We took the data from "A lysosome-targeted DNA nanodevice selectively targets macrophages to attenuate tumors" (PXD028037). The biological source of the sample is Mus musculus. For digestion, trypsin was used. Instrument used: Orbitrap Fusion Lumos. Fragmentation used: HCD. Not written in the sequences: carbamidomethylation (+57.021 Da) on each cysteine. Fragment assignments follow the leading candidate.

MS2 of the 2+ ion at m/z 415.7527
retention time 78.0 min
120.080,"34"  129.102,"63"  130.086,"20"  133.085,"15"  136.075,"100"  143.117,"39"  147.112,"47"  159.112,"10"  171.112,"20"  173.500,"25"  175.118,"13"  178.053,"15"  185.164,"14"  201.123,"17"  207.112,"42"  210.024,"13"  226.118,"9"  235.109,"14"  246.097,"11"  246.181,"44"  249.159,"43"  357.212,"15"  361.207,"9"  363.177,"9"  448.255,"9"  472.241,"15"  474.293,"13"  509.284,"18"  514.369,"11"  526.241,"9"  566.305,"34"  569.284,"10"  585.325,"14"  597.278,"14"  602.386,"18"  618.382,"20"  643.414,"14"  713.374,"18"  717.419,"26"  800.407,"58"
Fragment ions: 147.112: y1 +K | 246.181: y2 +V | 361.207: y3 +D | 602.386: y5 +IK | 585.325: b5 | 129.102: y1-H2O | 130.086: y1-NH3 | 357.212: y6-H2O²⁺ | 201.123: a2
Call: VEIKDVK (low); or IDKLVDK (very low)
The evidence is split between these peptides.
Observed mass: 829.491 Da
Probable second peptide in the scan: VAYISFGPHAGK (3+), giving 171.112: b2 | 509.284: y5 | 566.305: y6 | 713.374: y7 | 800.407: y8